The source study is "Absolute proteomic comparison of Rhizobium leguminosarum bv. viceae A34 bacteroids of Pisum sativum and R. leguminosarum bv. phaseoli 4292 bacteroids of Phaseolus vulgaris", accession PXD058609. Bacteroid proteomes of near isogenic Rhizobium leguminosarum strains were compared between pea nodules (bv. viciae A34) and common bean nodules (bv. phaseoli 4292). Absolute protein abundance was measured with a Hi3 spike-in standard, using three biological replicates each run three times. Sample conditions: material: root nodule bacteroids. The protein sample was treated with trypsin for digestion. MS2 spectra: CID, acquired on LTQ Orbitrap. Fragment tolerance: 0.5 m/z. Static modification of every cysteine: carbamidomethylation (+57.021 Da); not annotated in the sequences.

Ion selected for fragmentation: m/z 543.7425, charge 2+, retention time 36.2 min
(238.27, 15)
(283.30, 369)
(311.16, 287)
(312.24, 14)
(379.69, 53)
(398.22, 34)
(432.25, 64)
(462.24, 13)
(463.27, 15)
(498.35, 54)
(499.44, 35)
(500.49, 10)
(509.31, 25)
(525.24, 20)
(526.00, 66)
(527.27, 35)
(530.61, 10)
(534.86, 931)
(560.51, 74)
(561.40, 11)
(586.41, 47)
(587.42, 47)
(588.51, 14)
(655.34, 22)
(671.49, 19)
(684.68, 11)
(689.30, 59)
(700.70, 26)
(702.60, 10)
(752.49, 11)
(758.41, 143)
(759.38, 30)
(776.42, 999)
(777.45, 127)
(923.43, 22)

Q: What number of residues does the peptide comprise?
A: 10 amino acid residues.

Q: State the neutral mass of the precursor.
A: That works out to 1085.470 Da: (m/z − 1.00728) × 2.

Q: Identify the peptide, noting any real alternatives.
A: YFSEKPGSGD (0.99)

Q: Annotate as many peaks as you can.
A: {"y8": 776.42, "precursor-H2O 2+": 534.86, "a2": 283.30, "b2": 311.16, "y8-H2O": 758.41, "y8 isotope": 777.45, "y5": 432.25, "y7": 689.30, "y8-H2O 2+": 379.69, "b4": 527.27, "b3": 398.22, "b4-H2O": 509.31, "b5": 655.34, "y9": 923.43}

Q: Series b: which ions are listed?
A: b2, b3, b4 and b5.

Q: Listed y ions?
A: y5, y7, y8 and y9.